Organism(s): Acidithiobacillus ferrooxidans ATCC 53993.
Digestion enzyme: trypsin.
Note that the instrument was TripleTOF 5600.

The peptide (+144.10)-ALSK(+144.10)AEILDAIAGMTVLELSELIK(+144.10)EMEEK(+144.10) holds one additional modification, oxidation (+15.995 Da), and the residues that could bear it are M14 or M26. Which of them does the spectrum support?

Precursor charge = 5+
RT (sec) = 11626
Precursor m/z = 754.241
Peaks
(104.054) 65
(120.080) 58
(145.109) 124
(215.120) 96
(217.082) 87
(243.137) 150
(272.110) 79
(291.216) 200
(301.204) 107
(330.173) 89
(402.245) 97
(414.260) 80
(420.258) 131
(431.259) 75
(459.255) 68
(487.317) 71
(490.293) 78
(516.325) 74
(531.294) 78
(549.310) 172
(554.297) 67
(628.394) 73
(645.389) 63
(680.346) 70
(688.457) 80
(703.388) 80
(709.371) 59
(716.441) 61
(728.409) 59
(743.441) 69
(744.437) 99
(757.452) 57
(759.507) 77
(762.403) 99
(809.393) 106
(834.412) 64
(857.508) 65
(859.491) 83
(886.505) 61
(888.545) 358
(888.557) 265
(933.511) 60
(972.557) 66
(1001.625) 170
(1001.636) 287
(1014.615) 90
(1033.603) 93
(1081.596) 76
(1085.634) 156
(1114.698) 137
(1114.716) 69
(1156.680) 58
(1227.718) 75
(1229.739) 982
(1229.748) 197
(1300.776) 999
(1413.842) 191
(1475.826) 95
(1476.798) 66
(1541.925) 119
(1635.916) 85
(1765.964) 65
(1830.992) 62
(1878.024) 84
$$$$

Fits M14, not M26: y10 2+ at 762.403, y5 at 809.393 and y6 at 1081.596. Site: M14. Peptide: (+144.10)-ALSK(+144.10)AEILDAIAGM(+15.99)TVLELSELIK(+144.10)EMEEK(+144.10).

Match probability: 90%
Interpreted peaks: 291.216 y1, 420.258 y2, 549.310 y3, 680.346 y4, 809.393 y5, 1081.596 y6, 762.403 y10 2+, 1765.964 y12, 688.457 b4, 759.507 b5, 888.545 b6, 1001.625 b7, 1114.716 b8, 1229.739 b9, 1300.776 b10, 1413.842 b11, 1541.925 b13, 402.245 y2-H2O, 531.294 y3-H2O, 645.389 y8-H2O 2+, 886.505 b15-H2O 2+, 217.082 int(SE), 243.137 int(EI), 104.054 immonium M, 145.109 tag ion